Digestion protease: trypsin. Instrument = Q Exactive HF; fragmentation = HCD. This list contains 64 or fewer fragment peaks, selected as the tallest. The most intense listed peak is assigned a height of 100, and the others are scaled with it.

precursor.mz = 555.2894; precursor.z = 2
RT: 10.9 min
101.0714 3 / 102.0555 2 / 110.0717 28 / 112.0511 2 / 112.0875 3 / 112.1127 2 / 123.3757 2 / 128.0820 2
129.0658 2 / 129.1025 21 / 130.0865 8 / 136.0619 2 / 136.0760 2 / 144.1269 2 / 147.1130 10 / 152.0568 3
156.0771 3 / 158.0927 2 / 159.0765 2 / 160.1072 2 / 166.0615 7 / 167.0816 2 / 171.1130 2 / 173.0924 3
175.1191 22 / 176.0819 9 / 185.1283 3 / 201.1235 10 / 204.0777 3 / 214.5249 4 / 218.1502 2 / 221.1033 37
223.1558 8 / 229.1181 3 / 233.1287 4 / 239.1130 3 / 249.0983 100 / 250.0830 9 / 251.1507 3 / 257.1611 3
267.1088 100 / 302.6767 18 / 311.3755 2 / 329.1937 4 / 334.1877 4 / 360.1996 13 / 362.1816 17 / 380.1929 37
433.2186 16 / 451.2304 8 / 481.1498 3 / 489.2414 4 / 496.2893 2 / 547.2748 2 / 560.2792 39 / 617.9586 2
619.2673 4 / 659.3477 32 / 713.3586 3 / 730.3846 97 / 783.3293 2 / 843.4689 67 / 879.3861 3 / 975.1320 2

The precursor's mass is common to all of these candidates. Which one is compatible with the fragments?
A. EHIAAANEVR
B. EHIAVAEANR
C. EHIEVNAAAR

B, EHIAVAEANR. Ion types: b and y; matched: 7 for A, 10 for B and 5 for C.

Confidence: 0.99
Explained peaks: {"y1+": 175.1191, "y3+": 360.1996, "y4+": 489.2414, "y5+": 560.2792, "y6+": 659.3477, "y7+": 730.3846, "y8+": 843.4689, "b2+": 267.1088, "b3+": 380.1929, "b4+": 451.2304, "y1-NH3+": 158.0927, "y7-NH3+": 713.3586, "b2-H2O+": 249.0983, "b3-H2O+": 362.1816, "b4-H2O+": 433.2186, "a1+": 102.0555, "a2+": 239.1130, "int. AV": 171.1130, "int. IA": 185.1283, "int. HI-CO": 223.1558, "int. HI": 251.1507, "immonium H": 110.0717, "immonium R-NH3": 112.0875}